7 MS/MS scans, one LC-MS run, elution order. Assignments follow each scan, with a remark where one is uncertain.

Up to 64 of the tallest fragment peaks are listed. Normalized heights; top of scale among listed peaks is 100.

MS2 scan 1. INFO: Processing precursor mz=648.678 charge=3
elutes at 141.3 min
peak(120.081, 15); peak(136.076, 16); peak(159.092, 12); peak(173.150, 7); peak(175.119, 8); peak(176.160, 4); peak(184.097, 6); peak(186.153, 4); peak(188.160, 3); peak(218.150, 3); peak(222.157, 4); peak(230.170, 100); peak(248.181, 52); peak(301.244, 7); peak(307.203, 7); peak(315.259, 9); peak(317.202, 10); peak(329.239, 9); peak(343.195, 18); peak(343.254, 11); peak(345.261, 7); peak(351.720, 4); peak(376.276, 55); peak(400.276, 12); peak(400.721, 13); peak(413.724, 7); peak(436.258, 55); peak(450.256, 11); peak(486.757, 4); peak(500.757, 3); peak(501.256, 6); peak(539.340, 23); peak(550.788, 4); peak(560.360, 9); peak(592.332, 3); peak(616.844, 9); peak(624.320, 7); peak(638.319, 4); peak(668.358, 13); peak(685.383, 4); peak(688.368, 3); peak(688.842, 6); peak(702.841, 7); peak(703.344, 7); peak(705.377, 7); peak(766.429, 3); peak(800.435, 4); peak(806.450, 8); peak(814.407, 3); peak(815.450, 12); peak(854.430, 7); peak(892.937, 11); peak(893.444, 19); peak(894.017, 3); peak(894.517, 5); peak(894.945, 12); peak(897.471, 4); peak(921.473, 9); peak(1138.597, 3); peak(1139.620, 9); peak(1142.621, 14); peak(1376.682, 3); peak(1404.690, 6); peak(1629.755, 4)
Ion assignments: 376.28: y1 +K[TMT6plex], 539.34: y2 +Y, 815.45: y4 +FE, 317.20: b1 +[TMT6plex]-S, 685.38: b4 +PRD, 343.20: b4^2, 500.76: b6^2 +WE, 638.32: b8^2 +QF, 702.84: b9^2 +E, 668.36: b4-NH3, 854.43: b5-NH3, 120.08: immonium F, 136.08: immonium Y, 159.09: immonium W, 230.17: tag ion, 501.26: b6^2+i, 703.34: b9^2+i
Best candidate: [TMT6plex]-SPRDWEQFEYK[TMT6plex] via the M+1 peak
Posterior probability: 0.90

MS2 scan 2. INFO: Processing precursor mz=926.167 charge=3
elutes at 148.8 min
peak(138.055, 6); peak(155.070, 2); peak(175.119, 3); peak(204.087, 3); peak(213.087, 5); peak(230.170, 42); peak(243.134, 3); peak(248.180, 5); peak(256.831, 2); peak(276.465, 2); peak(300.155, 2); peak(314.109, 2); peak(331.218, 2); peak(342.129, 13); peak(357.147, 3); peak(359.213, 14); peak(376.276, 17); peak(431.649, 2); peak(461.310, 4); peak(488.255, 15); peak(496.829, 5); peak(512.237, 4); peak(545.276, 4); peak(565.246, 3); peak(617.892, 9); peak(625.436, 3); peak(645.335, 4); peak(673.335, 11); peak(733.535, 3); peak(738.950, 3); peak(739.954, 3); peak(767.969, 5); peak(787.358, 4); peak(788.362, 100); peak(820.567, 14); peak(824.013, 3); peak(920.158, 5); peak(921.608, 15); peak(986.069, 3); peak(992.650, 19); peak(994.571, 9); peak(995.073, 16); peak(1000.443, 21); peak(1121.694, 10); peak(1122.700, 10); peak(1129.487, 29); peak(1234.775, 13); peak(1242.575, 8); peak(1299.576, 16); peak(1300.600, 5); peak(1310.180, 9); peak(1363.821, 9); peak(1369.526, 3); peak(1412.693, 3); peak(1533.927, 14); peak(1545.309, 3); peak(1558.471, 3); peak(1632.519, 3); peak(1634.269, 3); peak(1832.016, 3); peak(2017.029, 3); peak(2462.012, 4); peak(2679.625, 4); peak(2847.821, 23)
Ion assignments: 376.28: y1 +K[TMT6plex], 733.54: y2 +K[TMT6plex], 820.57: y3 +S, 921.61: y4 +T, 461.31: y4^2, 992.65: y5 +A, 496.83: y5^2, 1121.69: y6 +E, 1234.78: y7 +L, 617.89: y7^2, 1363.82: y8 +E, 738.95: y9^2 +I, 1533.93: y10 +G, 824.01: y11^2 +I, 994.57: y14^2 +PDE, 359.21: b1 +[TMT6plex]-E, 488.26: b2 +E, 545.28: b3 +G, 673.34: b4 +Q, 788.36: b5 +D, 1000.44: b7 +PD, 1129.49: b8 +E, 1242.58: b9 +I, 331.22: a1, 920.16: precursor-NH3^3, 213.09: internal DP, 243.13: internal EI, 300.16: internal EIG, 342.13: internal PDE, 512.24: internal PDEIG, 230.17: tag ion, 995.07: y14^2+i, 1122.70: y6+i
Best candidate: [TMT6plex]-EEGQDPDEIGIELEATSK[TMT6plex]K[TMT6plex] via the M+1 peak
Posterior probability: 0.99

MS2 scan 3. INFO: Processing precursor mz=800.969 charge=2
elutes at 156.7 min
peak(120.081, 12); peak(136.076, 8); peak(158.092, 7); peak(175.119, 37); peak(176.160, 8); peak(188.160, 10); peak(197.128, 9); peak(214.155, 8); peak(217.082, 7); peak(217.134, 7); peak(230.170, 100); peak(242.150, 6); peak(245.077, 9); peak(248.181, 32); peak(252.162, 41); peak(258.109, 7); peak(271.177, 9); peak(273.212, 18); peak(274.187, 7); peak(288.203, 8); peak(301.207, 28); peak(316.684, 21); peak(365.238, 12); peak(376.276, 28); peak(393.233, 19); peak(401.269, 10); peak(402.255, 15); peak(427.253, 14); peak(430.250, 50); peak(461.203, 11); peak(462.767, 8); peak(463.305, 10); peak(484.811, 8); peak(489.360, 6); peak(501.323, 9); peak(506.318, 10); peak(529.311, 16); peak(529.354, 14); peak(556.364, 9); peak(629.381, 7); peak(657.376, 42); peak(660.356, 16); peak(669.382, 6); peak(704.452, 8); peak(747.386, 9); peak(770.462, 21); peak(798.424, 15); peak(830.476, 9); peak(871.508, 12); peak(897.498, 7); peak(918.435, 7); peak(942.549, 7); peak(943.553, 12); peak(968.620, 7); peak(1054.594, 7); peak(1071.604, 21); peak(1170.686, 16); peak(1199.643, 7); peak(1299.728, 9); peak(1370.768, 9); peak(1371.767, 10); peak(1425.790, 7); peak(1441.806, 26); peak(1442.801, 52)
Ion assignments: 376.28: y1 +K[TMT6plex], 489.36: y2 +L, 704.45: y4 +SQ, 393.23: b1 +[TMT6plex]-Y, 506.32: b2 +L, 669.38: b3 +Y, 798.42: b4 +E, 897.50: b5 +V, 365.24: a1, 136.08: immonium Y, 230.17: tag ion
Best candidate: [TMT6plex]-YLYEVSQLK[TMT6plex]
Posterior probability: 0.90

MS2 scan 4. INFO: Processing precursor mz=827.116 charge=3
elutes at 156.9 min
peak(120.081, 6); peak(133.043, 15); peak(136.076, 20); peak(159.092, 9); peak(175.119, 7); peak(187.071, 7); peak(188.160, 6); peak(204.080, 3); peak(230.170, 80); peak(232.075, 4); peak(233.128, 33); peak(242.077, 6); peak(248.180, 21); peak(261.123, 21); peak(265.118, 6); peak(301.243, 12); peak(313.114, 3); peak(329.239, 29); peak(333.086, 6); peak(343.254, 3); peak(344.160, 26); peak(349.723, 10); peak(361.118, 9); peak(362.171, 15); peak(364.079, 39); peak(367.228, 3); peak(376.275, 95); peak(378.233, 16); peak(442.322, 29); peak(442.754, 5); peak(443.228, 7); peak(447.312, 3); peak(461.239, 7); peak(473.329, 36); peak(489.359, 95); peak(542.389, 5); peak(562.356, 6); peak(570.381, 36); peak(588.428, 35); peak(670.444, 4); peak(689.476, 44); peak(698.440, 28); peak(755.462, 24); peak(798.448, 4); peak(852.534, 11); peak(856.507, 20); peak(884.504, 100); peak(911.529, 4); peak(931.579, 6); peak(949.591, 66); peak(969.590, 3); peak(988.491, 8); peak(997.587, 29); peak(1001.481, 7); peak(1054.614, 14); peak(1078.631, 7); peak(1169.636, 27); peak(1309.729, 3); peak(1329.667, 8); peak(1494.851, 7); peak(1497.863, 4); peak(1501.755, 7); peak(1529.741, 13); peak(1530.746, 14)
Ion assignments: 376.28: y1 +K[TMT6plex], 489.36: y2 +I, 588.43: y3 +V, 689.48: y4 +T, 852.53: y5 +Y, 949.59: y6 +P, 1078.63: y7 +E, 329.24: b1 +[TMT6plex]-V, 442.32: b2 +L, 570.38: b3 +Q, 698.44: b4 +Q, 755.46: b5 +G, 884.50: b6 +E, 997.59: b7 +I, 1054.61: b8 +G, 1169.64: b9 +D, 1329.67: b10 +C[Carbamidomethyl], 1529.74: b12 +AE, 931.58: y6-H2O, 301.24: a1, 542.39: a3, 670.44: a4, 856.51: a6, 969.59: a7, 1501.76: a12, 187.07: internal GE, 204.08: internal C[Carbamidomethyl]A-CO, 232.08: internal C[Carbamidomethyl]A, 233.13: internal PY-CO, 261.12: internal PY, 265.12: internal YT, 333.09: internal GDC[Carbamidomethyl], 344.16: internal PYT-H2O, 361.12: internal C[Carbamidomethyl]AE, 362.17: internal PYT, 461.24: internal PYTV, 133.04: immonium C(cam), 136.08: immonium Y, 230.17: tag ion, 1530.75: b12+i
Best candidate: [TMT6plex]-VLQQGEIGDC[Carbamidomethyl]AEPYTVIK[TMT6plex] via the M+1 peak
Posterior probability: 0.99

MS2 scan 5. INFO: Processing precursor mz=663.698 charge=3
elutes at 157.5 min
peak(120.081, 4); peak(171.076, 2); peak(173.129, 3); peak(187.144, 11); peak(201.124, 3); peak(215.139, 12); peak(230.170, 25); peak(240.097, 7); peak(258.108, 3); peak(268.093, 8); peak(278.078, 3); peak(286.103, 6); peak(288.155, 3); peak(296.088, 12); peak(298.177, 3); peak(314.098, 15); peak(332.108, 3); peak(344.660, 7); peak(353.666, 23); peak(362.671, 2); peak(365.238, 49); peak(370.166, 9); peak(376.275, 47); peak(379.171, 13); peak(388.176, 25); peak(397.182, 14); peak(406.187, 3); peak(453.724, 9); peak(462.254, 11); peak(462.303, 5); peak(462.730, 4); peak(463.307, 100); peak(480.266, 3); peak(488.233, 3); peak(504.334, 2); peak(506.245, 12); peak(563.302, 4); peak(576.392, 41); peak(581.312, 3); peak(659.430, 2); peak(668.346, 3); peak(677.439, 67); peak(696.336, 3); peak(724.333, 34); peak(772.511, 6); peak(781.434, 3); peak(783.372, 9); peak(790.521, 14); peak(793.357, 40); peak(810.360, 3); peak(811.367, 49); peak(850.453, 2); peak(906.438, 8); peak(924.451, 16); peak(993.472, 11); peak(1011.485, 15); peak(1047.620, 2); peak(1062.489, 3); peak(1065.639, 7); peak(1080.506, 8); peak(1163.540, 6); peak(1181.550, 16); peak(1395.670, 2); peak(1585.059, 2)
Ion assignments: 376.28: y1 +K[TMT6plex], 463.31: y2 +S, 576.39: y3 +L, 677.44: y4 +T, 790.52: y5 +L, 1065.64: y8 +SST, 724.33: b4, 811.37: b5 +S, 924.45: b6 +L, 1011.49: b7 +S, 659.43: y4-H2O, 772.51: y5-H2O, 1047.62: y8-H2O, 793.36: b5-H2O, 906.44: b6-H2O, 993.47: b7-H2O, 1080.51: b8-H2O, 1181.55: b9-H2O, 696.34: a4, 783.37: a5, 173.13: internal SL-CO, 187.14: internal TL-CO, 201.12: internal SL, 215.14: internal TL, 288.16: internal SLS, 230.17: tag ion
Best candidate: [TMT6plex]-DS[Formyl]TYSLSSTLTLSK[TMT6plex]
Posterior probability: 0.50
Other possibilities: [TMT6plex]-DST[Formyl]YSLSSTLTLSK[TMT6plex], 0.35
These differ only in where the modification sits.

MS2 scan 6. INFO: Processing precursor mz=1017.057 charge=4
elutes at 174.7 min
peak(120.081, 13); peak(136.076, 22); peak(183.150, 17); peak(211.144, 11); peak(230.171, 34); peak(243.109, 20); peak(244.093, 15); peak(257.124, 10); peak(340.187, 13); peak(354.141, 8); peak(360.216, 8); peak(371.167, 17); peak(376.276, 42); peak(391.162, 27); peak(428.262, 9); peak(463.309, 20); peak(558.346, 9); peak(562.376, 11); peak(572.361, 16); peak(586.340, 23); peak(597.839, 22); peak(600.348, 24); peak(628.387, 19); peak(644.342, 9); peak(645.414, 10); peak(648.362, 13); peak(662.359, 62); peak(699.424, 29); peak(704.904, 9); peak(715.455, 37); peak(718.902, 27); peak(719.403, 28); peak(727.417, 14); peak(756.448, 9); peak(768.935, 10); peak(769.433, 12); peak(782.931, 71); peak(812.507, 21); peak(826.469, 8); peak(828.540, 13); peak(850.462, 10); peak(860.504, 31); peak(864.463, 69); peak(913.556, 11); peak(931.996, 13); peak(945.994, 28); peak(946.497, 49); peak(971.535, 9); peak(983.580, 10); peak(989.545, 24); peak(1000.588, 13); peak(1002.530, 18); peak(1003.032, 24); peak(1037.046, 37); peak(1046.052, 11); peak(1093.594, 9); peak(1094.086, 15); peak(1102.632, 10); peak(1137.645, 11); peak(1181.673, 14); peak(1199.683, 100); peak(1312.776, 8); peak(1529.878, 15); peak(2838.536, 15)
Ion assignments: 376.28: y1 +K[TMT6plex], 463.31: y2 +S, 562.38: y3 +V, 586.34: b4, 699.42: b5 +L, 812.51: b6 +I, 913.56: b7 +T, 1000.59: b8 +S, 1137.65: b9 +H, 597.84: b10^2 +G, 662.36: b11^2 +E, 718.90: b12^2 +L, 782.93: b13^2 +Q, 864.46: b14^2 +Y, 945.99: b15^2 +Y, 1002.53: b16^2 +L, 1046.05: b17^2 +S, 645.41: y4-CH4SO, 860.50: y6-CH4SO, 989.55: y7-CH4SO, 1102.63: y8-CH4SO, 1199.68: y9-CH4SO, 1312.78: y10-CH4SO, 1037.05: b17-H2O^2, 1093.59: b18-H2O^2, 1094.09: b18-NH3^2, 558.35: a4, 183.15: internal LP-CO, 211.14: internal LP, 243.11: internal NQ, 257.12: internal QQ, 340.19: internal PIE, 371.17: internal NQQ, 136.08: immonium Y, 230.17: tag ion, 719.40: b12^2+i, 946.50: b15^2+i, 1003.03: b16^2+i
Best candidate: [TMT6plex]-GEGILITSHGELQYYLSLLNQQLPIESQM[Oxidation]VSK[TMT6plex] via the M+2 peak
Posterior probability: 0.85
Other possibilities: [TMT6plex]-GEGILITSHGELQYYLSLLNQQLP[Oxidation]IESQMVSK[TMT6plex] via the M+2 peak, 0.05
These differ only in where the modification sits.

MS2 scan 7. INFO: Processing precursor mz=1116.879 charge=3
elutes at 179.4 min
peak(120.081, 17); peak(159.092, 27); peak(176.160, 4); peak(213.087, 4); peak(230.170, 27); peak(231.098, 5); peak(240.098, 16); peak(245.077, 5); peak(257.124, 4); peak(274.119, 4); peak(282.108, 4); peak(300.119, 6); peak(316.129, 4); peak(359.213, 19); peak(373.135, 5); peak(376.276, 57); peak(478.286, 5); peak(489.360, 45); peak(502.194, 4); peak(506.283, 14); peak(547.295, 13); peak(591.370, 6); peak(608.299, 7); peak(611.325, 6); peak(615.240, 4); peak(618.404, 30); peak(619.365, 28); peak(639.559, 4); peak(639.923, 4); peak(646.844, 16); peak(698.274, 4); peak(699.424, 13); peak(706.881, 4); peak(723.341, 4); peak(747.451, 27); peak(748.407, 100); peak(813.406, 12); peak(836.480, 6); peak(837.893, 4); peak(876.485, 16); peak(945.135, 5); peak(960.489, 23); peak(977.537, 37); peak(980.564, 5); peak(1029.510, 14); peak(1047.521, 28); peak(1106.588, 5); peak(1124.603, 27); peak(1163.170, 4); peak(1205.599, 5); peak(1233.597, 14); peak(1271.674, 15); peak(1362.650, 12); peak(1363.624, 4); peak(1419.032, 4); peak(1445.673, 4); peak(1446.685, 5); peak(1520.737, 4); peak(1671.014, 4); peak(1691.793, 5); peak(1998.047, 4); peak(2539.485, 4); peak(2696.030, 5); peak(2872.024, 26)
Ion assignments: 376.28: y1 +K[TMT6plex], 489.36: y2 +L, 618.40: y3 +E, 747.45: y4 +E, 876.49: y5 +E, 977.54: y6 +T, 1124.60: y7 +F, 1271.67: y8 +F, 359.21: b1 +[TMT6plex]-E, 506.28: b2 +F, 619.37: b3 +L, 748.41: b4 +E, 960.49: b6 +PD, 1047.52: b7 +S, 1233.60: b8 +W, 1362.65: b9 +E, 1691.79: b12 +TLD, 1106.59: y7-H2O, 1029.51: b7-H2O, 1445.67: b10-H2O, 478.29: a2, 591.37: a3, 1205.60: a8, 213.09: internal PD, 231.10: internal ET, 245.08: internal DQ[Deamidated], 257.12: internal QQ, 274.12: internal SW, 282.11: internal PDS-H2O, 300.12: internal PDS, 316.13: internal WE, 373.14: internal DQ[Deamidated]Q, 615.24: internal PDSWE, 120.08: immonium F, 159.09: immonium W, 230.17: tag ion, 1446.69: b10-H2O+i
Best candidate: [TMT6plex]-EFLEPDSWETLDQ[Deamidated]QQFFTEEELK[TMT6plex] via the M+1 peak
Posterior probability: 0.30
Other possibilities: [TMT6plex]-EFLEPDSWETLDQQ[Deamidated]QFFTEEELK[TMT6plex] via the M+1 peak, 0.25; [TMT6plex]-EFLEPDSWETLDQQQ[Deamidated]FFTEEELK[TMT6plex] via the M+1 peak, 0.25; [TMT6plex]-EFLEPDSWETLDQQQFFTEEELK[TMT6plex] via the M+2 peak, 0.10
The extra dalton could be deamidation or an isotope peak.

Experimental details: Sample from Homo sapiens. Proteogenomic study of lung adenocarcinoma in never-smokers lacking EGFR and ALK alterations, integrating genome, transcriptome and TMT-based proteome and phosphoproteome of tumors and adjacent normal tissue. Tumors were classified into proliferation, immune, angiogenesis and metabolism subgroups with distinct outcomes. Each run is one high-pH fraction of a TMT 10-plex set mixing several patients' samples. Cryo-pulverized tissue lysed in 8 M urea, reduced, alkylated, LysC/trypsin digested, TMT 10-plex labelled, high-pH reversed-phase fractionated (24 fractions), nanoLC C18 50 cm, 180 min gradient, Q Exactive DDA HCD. Recorded for this sample: material: lung tissue; clinical group: never-smoker lung adenocarcinoma without EGFR or ALK alteration; extract: tryptic peptides, high-pH reversed-phase fraction, global proteome; fraction: 14. The digesting enzyme was trypsin. Instrument: Q Exactive (fragmentation by HCD).